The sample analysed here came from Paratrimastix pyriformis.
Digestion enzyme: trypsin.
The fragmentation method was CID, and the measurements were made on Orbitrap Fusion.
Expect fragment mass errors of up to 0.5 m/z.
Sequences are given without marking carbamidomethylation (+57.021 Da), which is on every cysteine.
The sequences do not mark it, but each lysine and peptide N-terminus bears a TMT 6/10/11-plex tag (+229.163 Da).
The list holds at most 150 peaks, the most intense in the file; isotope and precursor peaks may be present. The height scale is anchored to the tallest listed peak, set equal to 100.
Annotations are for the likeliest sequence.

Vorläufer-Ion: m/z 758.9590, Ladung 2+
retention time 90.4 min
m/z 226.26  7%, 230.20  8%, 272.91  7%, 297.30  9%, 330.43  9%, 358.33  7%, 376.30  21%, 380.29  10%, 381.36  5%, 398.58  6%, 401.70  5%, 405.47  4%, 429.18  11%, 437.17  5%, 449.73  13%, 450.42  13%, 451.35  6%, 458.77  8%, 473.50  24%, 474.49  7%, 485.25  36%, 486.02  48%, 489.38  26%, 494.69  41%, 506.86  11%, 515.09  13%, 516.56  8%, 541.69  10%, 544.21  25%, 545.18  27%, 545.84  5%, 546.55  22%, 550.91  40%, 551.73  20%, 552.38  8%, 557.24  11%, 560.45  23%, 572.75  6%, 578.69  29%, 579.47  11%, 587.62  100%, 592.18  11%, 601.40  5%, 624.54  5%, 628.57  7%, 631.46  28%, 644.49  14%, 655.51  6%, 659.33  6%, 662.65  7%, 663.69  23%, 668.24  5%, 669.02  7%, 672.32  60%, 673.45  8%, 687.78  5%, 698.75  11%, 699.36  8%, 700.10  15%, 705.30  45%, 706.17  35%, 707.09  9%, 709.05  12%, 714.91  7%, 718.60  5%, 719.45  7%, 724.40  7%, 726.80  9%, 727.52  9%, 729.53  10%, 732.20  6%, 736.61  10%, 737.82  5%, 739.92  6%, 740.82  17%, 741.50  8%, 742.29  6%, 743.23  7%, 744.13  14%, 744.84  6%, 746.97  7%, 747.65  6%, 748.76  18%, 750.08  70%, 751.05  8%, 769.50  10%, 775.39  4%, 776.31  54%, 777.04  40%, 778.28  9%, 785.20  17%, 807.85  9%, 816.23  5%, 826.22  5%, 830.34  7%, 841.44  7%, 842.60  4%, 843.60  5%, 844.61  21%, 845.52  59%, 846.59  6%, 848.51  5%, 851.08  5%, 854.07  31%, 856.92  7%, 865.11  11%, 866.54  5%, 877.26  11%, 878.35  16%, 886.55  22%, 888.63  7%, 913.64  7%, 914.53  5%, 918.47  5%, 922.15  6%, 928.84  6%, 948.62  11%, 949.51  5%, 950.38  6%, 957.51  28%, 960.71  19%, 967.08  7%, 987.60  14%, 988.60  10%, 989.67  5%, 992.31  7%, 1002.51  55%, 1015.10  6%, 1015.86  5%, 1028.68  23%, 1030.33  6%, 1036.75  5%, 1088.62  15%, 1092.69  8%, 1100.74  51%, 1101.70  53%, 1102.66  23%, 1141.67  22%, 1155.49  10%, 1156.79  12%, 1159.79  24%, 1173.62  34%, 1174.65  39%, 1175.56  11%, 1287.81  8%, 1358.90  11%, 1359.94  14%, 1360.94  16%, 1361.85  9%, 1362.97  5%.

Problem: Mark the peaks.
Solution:
376.30	y1+
489.38	y2+
560.45	y3+
631.46	y4+
845.52	y6+
960.71	y7+
1088.62	y8+
1159.79	y9+
429.18	b2+
557.24	b3+
672.32	b4+
886.55	b6+
957.51	b7+
1028.68	b8+
1141.67	b9+
727.52	y5-NH3+
750.08	parent-H2O++
673.45	b4+ isotope
846.59	y6+ isotope

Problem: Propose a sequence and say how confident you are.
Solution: QAQDTLAALK
Conf.: near certain, 99%
Could also be: none

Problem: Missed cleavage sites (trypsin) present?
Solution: Missed cleavages: none.

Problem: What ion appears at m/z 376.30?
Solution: m/z 376.30 is assigned as y1+, that is, the last residue (K), charge 1+.

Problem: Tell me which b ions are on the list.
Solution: b2, b3, b4, b6, b7, b8 and b9.

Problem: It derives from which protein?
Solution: Intraflagellar Transport Protein 72/74 (PAPYR_8455, A0ABQ8UAK9), residues 17 to 26.